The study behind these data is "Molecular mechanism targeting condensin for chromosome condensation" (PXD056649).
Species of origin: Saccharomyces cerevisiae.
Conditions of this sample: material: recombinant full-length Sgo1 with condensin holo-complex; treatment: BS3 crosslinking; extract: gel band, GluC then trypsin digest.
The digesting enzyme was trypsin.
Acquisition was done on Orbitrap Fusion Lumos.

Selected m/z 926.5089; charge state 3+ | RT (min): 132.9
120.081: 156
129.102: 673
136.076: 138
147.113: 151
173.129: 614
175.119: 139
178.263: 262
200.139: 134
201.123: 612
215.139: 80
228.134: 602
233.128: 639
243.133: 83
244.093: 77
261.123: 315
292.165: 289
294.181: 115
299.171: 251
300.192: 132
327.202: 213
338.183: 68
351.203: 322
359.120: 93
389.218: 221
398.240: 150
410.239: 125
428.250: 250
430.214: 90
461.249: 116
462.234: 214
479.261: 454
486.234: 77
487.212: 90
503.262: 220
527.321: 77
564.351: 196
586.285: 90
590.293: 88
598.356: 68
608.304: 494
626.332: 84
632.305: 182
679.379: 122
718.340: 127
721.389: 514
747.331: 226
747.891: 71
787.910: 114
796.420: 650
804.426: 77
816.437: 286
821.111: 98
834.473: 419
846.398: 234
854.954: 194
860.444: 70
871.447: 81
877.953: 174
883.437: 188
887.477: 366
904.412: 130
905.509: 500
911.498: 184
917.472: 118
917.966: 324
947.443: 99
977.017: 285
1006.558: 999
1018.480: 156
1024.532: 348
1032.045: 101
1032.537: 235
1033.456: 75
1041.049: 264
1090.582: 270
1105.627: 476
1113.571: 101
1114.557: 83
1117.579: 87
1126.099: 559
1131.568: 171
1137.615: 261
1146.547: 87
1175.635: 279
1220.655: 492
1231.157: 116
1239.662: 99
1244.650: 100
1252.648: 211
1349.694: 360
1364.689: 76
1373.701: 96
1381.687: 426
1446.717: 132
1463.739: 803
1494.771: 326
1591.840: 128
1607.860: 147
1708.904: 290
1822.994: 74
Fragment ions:
mz,ion
136.08,immonium Y
173.13,a2
175.12,y1
201.12,b2
299.17,QVA internal
300.19,b3
327.20,VVQ internal
338.18,y2
398.24,VQVA internal
410.24,b4-H2O
428.25,b4
430.21,AVQM internal
479.26,HDLI internal
527.32,b5
564.35,y4
598.36,b6
679.38,y5
747.89,y12++
804.43,y13++
816.44,y6
854.95,y14++
887.48,y7
911.50,y15++
977.02,y16++
1024.53,y8
1032.05,y17-H2O++
1032.54,y17-NH3++
1041.05,y17++
1090.58,y18++
1117.58,y19-NH3++
1126.10,y19++
1137.62,y9
1175.64,y20++
1231.16,y21-NH3++
1239.66,y21++
1252.65,y10
1381.69,y11
1494.77,y12
1607.86,y13
1708.90,y14
Likeliest peptide: TVVQVAVQMITLIEDLHAHDLIYR [very strong]
Calculated monoisotopic mass: 2776.4946 Da | Mass error: +3.7 ppm | Matched intensity: 39% | Bond coverage: 21 of 23 | Order not shown by the fragments: T1-V2